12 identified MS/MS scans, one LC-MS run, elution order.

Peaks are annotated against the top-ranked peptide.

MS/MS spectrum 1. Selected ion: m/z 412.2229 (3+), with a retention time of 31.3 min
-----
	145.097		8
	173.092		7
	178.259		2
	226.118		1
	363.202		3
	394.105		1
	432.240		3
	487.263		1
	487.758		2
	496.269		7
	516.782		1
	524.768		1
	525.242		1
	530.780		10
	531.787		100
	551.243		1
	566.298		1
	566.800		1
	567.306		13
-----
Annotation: y7(2+) = 432.240, y8(2+) +Q = 496.269, y9(2+) +A = 531.787, y10(2+) +A = 567.306, b2 +TA = 173.092, y8-H2O(2+) = 487.263, y8-NH3(2+) = 487.758, b3-H2O = 226.118, a2 = 145.097
Potential peptides: {"TAAQISKRKCE": "90%"}
PTMs: none | Elemental formula: C50H91N17O17S | Precursor mass error: -2.5 ppm | Intensity explained: 86% | Bonds covered: 4 of 10 | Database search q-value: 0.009 | Species: Homo sapiens

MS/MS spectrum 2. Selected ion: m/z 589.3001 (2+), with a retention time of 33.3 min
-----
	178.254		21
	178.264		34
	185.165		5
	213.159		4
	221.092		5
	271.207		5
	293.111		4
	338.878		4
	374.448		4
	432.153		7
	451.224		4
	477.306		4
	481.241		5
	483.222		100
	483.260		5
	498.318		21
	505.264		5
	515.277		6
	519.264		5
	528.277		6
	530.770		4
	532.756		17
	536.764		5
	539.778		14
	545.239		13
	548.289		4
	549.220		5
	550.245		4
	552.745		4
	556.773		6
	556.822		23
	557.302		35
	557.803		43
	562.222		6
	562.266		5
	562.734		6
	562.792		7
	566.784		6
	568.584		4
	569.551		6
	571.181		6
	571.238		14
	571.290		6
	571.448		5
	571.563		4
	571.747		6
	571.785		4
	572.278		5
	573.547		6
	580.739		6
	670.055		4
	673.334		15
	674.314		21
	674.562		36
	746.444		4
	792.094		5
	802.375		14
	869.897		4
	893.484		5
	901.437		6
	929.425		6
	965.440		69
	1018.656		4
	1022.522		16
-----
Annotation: y3 +M(ox)EH = 432.153, y4 +I = 545.239, y5 +K = 673.334, y6 +E = 802.375, y7 +Y = 965.440, y7(2+) = 483.222, y8(2+) +V = 532.756, b2 +IV = 213.159, b4 +YE = 505.264, b6 +KI = 746.444, b7 +M(ox) = 893.484, b8 +E = 1022.522, y4-CH4SO = 481.241, y7-CH4SO = 901.437, y7-CH4SO(2+) = 451.224, a2 = 185.165, parent-CH4SO(2+) = 557.302, parent-CH4SO(2+) isotope = 557.803
Potential peptides: {"IVYEKIM(ox)EH": "99%"}
PTMs: oxidation on M7 | Elemental formula: C53H84N12O16S | Precursor mass error: +0.6 ppm | Intensity explained: 49% | Bonds covered: 8 of 8 | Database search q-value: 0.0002 | Species: Homo sapiens

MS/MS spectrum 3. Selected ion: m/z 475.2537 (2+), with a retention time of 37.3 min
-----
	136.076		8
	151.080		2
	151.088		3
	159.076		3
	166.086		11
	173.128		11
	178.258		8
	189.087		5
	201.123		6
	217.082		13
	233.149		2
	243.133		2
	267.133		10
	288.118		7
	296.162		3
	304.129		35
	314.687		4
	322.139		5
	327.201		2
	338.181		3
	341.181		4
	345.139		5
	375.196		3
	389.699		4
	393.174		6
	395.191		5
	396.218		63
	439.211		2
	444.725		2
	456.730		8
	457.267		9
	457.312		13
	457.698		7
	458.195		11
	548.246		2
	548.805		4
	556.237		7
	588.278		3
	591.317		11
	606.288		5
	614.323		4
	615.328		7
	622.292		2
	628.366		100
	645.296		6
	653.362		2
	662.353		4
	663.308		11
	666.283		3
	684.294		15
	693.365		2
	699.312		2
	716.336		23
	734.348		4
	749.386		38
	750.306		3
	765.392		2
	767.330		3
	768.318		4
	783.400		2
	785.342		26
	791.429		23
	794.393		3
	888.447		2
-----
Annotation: y6 = 628.366, y6(2+) = 314.687, y7 +Y = 791.429, y7(2+) = 396.218, b2 +AS = 159.076, b3 +Y = 322.139, y2-NH3 = 201.123, b3-H2O = 304.129, immonium Y = 136.076
Potential peptides: {"ASYPEALAK": "90%"}
PTMs: none | Elemental formula: C43H68N10O14 | Precursor mass error: +1.3 ppm | Intensity explained: 40% | Bonds covered: 2 of 8 | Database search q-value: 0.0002 | Species: Homo sapiens
Further peaks fit a co-eluting peptide: SEAGPNQTF/2 at m/z 475.71, with y1 = 166.086, b2 = 217.082, y2 = 267.133, b3 = 288.118, b4 = 345.139, y3 = 395.191, b6 = 556.237, y5 = 606.288, y6 = 663.308, b7 = 684.294, y7 = 734.348, b8 = 785.342

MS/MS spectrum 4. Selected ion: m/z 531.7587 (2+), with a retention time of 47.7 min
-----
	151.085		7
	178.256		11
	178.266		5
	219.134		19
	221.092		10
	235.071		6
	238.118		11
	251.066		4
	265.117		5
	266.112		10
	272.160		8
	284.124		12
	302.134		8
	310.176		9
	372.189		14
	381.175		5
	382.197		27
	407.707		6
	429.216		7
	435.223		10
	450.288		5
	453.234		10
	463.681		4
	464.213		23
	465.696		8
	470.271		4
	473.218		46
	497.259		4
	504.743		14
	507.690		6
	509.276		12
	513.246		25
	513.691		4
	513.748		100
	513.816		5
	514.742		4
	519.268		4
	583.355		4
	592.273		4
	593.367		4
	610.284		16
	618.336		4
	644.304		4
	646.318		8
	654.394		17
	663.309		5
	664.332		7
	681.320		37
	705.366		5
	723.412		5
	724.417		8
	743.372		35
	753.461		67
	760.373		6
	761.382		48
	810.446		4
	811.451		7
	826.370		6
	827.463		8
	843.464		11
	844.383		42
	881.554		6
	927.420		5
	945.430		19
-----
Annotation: y2 +TV = 219.134, y3 +Y = 382.197, y4 +A = 453.234, y6 +PN = 664.332, y7 +P = 761.382, b3 +ETA = 302.134, b6 +PPN = 610.284, b7 +A = 681.320, b8 +Y = 844.383, b9 +T = 945.430, y4-H2O = 435.223, y6-H2O = 646.318, y7-H2O = 743.372, b3-H2O = 284.124, b4-H2O = 381.175, b6-H2O = 592.273, b7-H2O = 663.309, b8-H2O = 826.370, b9-H2O = 927.420, internal-PPNAYT = 644.304
Potential peptides: {"ETAPPNAYTV": "99%"}
PTMs: none | Elemental formula: C47H71N11O17 | Precursor mass error: -0.1 ppm | Intensity explained: 38% | Bonds covered: 6 of 9 | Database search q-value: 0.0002 | Species: Homo sapiens

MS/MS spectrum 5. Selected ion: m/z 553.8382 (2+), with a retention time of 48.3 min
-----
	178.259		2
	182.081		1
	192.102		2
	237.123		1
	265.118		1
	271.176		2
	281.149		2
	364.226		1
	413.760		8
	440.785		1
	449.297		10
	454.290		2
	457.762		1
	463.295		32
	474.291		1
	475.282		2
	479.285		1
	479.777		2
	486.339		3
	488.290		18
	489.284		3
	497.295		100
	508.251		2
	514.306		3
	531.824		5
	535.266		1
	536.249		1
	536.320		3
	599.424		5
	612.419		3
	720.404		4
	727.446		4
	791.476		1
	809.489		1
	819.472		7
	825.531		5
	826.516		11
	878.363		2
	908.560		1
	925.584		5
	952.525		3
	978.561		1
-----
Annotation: y4 = 486.339, y5 +I = 599.424, b2 +YT = 265.118, b4 +SR = 508.251, b6 +IV = 720.404, b7 +V = 819.472, b8(2+) +R = 488.290, y2-NH3 = 271.176, y7-NH3 = 825.531, b8-H2O(2+) = 479.285, b8-NH3(2+) = 479.777, a2 = 237.123, a7 = 791.476
Potential peptides: {"YTSRIVVRL": "99%"}
PTMs: none | Elemental formula: C50H87N15O13 | Precursor mass error: +1.0 ppm | Intensity explained: 20% | Bonds covered: 6 of 8 | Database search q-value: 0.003 | Species: Homo sapiens
Further peaks fit a co-eluting peptide: KTRIIDVVY/2 at m/z 553.83, with y1 = 182.081, y2 = 281.149, b5 = 612.419, b6 = 727.446, b7 = 826.516, b8 = 925.584, y8 = 978.561

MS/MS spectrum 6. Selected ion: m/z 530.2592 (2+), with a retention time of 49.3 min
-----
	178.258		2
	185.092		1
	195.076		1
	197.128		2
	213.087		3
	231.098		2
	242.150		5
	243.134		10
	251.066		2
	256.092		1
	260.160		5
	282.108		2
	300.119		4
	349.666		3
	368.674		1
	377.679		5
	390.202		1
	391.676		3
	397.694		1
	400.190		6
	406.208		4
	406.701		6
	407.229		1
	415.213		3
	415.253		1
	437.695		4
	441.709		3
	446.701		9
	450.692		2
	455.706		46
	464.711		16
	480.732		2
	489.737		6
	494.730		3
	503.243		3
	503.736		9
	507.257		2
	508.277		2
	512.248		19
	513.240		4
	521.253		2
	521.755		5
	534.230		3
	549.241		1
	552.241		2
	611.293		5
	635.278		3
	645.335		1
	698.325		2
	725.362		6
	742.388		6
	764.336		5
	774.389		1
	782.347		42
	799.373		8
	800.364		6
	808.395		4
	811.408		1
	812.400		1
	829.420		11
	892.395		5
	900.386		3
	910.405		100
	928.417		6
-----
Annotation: y2 +QL = 260.160, y3 +F = 407.229, y4 +T = 508.277, y5 +H = 645.335, y6 +P = 742.388, y7 +S = 829.420, y7(2+) = 415.213, b2 +ET = 231.098, b5 +SPH = 552.241, b7 +TF = 800.364, b8 +Q = 928.417, b8(2+) = 464.711, y2-H2O = 242.150, y2-NH3 = 243.134, y3-NH3 = 390.202, y6-NH3 = 725.362, y7-H2O = 811.408, y7-NH3 = 812.400, y7-H2O(2+) = 406.208, y7-NH3(2+) = 406.701, b2-H2O = 213.087, b3-H2O = 300.119, b5-H2O = 534.230, b6-H2O = 635.278, b7-H2O = 782.347, b7-H2O(2+) = 391.676, b8-H2O = 910.405, b8-H2O(2+) = 455.706, parent-H2O(2+) = 521.253, internal-SP = 185.092, internal-PHTFQ = 611.293
Potential peptides: {"ETSPHTFQL": "99%"}
PTMs: none | Elemental formula: C47H70N12O16 | Precursor mass error: +0.5 ppm | Intensity explained: 71% | Bonds covered: 7 of 8 | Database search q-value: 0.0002 | Species: Homo sapiens

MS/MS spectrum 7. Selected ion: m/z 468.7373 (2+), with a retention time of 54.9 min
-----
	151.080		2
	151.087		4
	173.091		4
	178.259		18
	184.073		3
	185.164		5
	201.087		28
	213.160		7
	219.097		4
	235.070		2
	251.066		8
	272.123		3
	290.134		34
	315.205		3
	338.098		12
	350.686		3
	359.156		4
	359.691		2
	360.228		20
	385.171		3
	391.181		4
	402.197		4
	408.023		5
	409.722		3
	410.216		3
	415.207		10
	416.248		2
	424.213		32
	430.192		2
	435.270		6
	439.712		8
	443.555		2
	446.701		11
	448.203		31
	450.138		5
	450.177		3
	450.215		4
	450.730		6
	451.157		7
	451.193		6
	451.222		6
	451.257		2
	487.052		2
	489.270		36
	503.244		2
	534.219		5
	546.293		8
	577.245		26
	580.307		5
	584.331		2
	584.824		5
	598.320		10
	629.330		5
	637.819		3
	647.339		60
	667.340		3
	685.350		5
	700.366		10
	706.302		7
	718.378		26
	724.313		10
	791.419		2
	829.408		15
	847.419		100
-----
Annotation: y2 +EA = 219.097, y3 +A = 290.134, y4 +T = 391.181, y5 +G = 448.203, y6 +E = 577.245, y7 +F = 724.313, b2 +LV = 213.160, b3 +F = 360.228, b4 +E = 489.270, b5 +G = 546.293, b6 +T = 647.339, b7 +A = 718.378, b8 +E = 847.419, y2-H2O = 201.087, y3-H2O = 272.123, y5-H2O = 430.192, y7-H2O = 706.302, b6-H2O = 629.330, b7-H2O = 700.366, b8-H2O = 829.408, a2 = 185.164, internal-TA = 173.091, internal-EGTA = 359.156
Potential peptides: {"LVFEGTAEA": "99%"}
PTMs: none | Elemental formula: C42H65N9O15 | Precursor mass error: +0.0 ppm | Intensity explained: 66% | Bonds covered: 7 of 8 | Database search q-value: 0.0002 | Species: Homo sapiens

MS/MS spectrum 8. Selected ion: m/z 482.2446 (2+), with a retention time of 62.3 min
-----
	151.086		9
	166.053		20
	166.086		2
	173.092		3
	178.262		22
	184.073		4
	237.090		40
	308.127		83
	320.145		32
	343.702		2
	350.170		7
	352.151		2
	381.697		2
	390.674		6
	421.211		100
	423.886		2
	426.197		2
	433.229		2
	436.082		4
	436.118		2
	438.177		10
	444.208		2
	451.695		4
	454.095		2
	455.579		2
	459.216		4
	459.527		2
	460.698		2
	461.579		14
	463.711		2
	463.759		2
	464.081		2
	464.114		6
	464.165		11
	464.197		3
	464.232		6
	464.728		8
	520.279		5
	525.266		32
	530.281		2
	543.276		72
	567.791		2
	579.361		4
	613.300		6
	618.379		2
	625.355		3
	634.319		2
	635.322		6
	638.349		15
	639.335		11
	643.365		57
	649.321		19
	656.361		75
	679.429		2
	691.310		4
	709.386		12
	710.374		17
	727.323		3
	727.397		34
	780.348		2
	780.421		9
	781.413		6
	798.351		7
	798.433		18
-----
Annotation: y1 +M(ox) = 166.053, y2 +A = 237.090, y3 +A = 308.127, y4 +L = 421.211, y5 +V = 520.279, y6 +N = 634.319, b4 = 444.208, b5 +V = 543.276, b6 +L = 656.361, b7 +A = 727.397, b8 +A = 798.433, y2-CH4SO = 173.092, b4-H2O = 426.197, b5-H2O = 525.266, b6-H2O = 638.349, b6-NH3 = 639.335, b7-H2O = 709.386, b7-NH3 = 710.374, b8-H2O = 780.421, b8-NH3 = 781.413
Potential peptides: {"ELSNVLAAM(ox)": "99%"}
PTMs: oxidation on M9 | Elemental formula: C40H70N10O15S | Precursor mass error: +0.4 ppm | Intensity explained: 66% | Bonds covered: 6 of 8 | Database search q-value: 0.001 | Species: Homo sapiens

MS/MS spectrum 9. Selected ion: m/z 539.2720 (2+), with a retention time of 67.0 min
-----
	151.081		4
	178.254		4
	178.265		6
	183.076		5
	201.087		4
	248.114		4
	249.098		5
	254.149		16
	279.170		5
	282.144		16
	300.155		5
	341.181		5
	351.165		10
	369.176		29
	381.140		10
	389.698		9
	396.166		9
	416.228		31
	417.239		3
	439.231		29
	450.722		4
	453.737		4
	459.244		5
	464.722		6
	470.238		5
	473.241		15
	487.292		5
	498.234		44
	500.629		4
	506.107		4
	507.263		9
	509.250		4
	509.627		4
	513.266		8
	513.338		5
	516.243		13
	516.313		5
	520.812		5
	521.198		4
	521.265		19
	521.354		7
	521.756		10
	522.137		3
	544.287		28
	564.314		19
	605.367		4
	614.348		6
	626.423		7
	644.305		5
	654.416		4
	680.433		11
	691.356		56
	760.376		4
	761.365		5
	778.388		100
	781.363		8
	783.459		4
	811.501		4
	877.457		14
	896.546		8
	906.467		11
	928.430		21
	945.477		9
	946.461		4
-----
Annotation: y2 +FI = 279.170, y3 +H = 416.228, y4 +Q = 544.287, y5 +F = 691.356, y6 +S = 778.388, y6(2+) = 389.698, y7 +V = 877.457, y7(2+) = 439.231, b2 +EA = 201.087, b3 +V = 300.155, y6-H2O = 760.376, y6-NH3 = 761.365, b2-H2O = 183.076, b3-H2O = 282.144, b4-H2O = 369.176, b5-H2O = 516.243, b6-H2O = 644.305, b7-H2O = 781.363, b8-H2O = 928.430, b8-H2O(2+) = 464.722
Potential peptides: {"EAVSFQHFI": "99%"}
PTMs: none | Elemental formula: C51H72N12O14 | Precursor mass error: +0.3 ppm | Intensity explained: 54% | Bonds covered: 6 of 8 | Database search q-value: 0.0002 | Species: Homo sapiens

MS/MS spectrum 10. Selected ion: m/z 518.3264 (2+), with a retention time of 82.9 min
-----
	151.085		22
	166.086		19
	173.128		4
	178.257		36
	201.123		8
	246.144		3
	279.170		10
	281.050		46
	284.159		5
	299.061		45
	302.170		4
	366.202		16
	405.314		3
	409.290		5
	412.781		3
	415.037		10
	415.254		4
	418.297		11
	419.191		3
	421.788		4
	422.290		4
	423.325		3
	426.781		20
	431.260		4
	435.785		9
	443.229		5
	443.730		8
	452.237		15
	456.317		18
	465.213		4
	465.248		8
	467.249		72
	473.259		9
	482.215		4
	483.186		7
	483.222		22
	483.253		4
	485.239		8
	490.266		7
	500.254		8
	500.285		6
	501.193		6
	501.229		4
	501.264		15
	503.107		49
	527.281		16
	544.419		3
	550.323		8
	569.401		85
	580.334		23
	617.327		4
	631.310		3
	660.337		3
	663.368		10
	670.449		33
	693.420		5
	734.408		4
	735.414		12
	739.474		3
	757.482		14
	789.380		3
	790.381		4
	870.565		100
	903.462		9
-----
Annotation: y1 +F = 166.086, y2 +L = 279.170, y3 +S = 366.202, y4 +T = 467.249, y5 +L = 580.334, y6 +L = 693.420, b4 = 456.317, b5 +L = 569.401, b6 +T = 670.449, b7 +S = 757.482, b8 +L = 870.565, b8(2+) = 435.785, b7-H2O = 739.474, b8-H2O(2+) = 426.781, internal-SL-CO = 173.128, internal-SL = 201.123, internal-LTS-H2O = 284.159, internal-LTS = 302.170, internal-LLTS = 415.254
Potential peptides: {"KTLLLTSLF": "99%"}
PTMs: none | Elemental formula: C50H86N10O13 | Precursor mass error: +0.6 ppm | Intensity explained: 49% | Bonds covered: 6 of 8 | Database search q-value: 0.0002 | Species: Homo sapiens
Further peaks fit a co-eluting peptide: EVAPSFGTLL/2 at m/z 517.28, with y5 = 550.323, b6 = 631.310, y7 = 734.408, b8 = 789.380

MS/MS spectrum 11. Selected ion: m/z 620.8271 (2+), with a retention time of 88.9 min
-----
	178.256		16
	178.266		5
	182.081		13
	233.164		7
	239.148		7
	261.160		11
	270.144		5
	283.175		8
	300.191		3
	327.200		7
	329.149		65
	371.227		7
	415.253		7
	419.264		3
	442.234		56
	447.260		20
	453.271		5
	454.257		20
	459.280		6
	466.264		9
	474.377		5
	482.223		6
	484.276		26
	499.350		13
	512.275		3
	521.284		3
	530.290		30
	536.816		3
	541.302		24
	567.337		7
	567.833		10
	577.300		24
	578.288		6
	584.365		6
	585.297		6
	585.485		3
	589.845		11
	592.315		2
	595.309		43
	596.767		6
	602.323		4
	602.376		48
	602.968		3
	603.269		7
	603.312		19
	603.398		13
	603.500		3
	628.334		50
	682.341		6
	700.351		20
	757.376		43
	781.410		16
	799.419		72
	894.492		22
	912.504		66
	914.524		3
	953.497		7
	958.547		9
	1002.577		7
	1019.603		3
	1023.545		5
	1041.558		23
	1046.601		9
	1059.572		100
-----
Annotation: y1 +Y = 182.081, y2 +F = 329.149, y3 +L = 442.234, y4 +V = 541.302, y5 +S = 628.334, y6 +E = 757.376, y8 +PV = 953.497, b5 = 484.276, b7 +ES = 700.351, b8 +V = 799.419, b9 +L = 912.504, b10 +F = 1059.572, b3-H2O = 270.144, b5-H2O = 466.264, b6-H2O = 595.309, b7-H2O = 682.341, b8-H2O = 781.410, b9-H2O = 894.492, b10-H2O = 1041.558, internal-LF-CO = 233.164, internal-LF = 261.160, internal-SVL = 300.191, internal-SVLF = 447.260, internal-PVESV = 512.275
Potential peptides: {"LSSPVESVLFY": "99%"}
PTMs: none | Elemental formula: C59H89N11O18 | Precursor mass error: +0.8 ppm | Intensity explained: 66% | Bonds covered: 7 of 10 | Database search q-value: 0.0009 | Species: Homo sapiens

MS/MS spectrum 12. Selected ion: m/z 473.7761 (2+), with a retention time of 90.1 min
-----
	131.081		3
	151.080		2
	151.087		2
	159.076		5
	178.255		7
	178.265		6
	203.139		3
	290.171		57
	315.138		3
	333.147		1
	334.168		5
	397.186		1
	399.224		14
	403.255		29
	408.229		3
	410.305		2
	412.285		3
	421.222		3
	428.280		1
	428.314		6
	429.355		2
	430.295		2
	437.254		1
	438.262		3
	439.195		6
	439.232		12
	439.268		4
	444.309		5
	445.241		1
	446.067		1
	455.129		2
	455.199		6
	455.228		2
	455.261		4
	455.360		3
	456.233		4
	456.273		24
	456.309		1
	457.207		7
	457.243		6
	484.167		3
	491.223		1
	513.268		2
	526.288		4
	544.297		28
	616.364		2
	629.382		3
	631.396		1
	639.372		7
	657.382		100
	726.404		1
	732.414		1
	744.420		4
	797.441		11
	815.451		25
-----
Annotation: y2 +AL = 203.139, y3 +S = 290.171, y4 +I = 403.255, y7 +TDI = 732.414, b5 = 544.297, b6 +I = 657.382, b7 +S = 744.420, b8 +A = 815.451, b5-H2O = 526.288, b6-H2O = 639.372, b7-H2O = 726.404, b8-H2O = 797.441, internal-SA-CO = 131.081, internal-SA = 159.076
Potential peptides: {"TITDIISAL": "99%"}
PTMs: none | Elemental formula: C42H75N9O15 | Precursor mass error: -0.6 ppm | Intensity explained: 62% | Bonds covered: 5 of 8 | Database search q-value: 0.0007

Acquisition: Taxonomy: Homo sapiens. Sample conditions: material: brain tumor tissue; clinical group: medulloblastoma; extract: HLA class I immunoprecipitation (W6/32). No protease step here; the peptides were measured undigested. Setup: Orbitrap Fusion Lumos, CID.